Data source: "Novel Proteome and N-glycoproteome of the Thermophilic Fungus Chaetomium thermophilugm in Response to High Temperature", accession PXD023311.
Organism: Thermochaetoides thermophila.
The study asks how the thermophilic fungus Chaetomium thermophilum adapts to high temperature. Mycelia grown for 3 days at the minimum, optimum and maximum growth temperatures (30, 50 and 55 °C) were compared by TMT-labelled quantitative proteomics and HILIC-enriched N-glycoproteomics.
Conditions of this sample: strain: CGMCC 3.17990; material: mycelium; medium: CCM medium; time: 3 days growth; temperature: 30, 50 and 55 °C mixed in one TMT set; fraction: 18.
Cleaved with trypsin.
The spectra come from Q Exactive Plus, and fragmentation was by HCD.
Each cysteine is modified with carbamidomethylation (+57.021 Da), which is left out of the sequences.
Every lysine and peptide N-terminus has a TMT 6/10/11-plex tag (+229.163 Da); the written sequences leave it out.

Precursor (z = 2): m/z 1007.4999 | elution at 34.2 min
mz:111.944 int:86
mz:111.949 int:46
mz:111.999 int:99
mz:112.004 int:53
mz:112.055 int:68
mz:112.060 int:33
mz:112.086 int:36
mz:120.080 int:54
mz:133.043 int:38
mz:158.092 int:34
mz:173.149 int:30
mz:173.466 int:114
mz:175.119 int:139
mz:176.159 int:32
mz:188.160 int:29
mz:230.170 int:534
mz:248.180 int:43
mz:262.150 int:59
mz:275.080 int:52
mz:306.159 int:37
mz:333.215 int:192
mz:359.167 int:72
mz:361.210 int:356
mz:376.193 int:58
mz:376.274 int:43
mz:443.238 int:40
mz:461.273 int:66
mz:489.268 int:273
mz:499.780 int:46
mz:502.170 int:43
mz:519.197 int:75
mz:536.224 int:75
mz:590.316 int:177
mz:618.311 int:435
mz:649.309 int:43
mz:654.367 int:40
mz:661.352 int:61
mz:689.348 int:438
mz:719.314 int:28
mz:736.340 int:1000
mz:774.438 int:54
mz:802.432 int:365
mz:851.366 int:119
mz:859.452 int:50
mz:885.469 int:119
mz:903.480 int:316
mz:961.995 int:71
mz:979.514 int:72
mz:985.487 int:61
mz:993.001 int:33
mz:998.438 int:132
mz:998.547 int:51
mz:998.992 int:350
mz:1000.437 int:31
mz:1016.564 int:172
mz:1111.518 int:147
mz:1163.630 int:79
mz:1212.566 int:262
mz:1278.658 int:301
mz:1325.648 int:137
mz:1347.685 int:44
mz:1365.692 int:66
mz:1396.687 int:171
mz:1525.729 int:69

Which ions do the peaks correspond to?
m/z 736.340: y6+
m/z 230.170: tag ion
m/z 689.348: b4+
m/z 618.311: b3+
m/z 802.432: b5+
m/z 361.210: b1+
m/z 998.992: precursor-NH3++
m/z 903.480: b6+
m/z 1278.658: b9+
m/z 489.268: b2+
m/z 1212.566: y10+
m/z 333.215: a1+
m/z 590.316: a3+
m/z 1016.564: b7+
m/z 1396.687: y12+
m/z 1111.518: y9+
m/z 175.119: y1+
m/z 1325.648: y11+
m/z 998.438: y8+
m/z 851.366: y7+
m/z 885.469: b6-H2O+
m/z 1163.630: b8+
m/z 536.224: y4+
m/z 519.197: y4-NH3+
m/z 359.167: y3-NH3+
m/z 1525.729: y13+
m/z 461.273: a2+
m/z 1365.692: b10+
m/z 661.352: a4+
m/z 262.150: y2+
m/z 376.193: y3+
m/z 774.438: a5+
m/z 120.080: immonium F
m/z 275.080: int CN
m/z 998.547: b7-H2O+
m/z 1347.685: b10-H2O+
m/z 649.309: y5+
m/z 133.043: immonium C(cam)
m/z 112.086: immonium R-NH3
m/z 158.092: y1-NH3+
m/z 719.314: y6-NH3+

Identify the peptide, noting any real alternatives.
1. MQEALTLFDSICNSR (very high, 99%)

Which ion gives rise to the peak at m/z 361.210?
The peak at m/z 361.210 belongs to b1+, i.e. the first residue (M), charge 1+.

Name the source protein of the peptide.
Uncharacterized protein (CTHT_0022920, G0S4I2, Chaetomium thermophilum), residues 243 to 257.

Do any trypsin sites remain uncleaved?
Missed cleavages: none.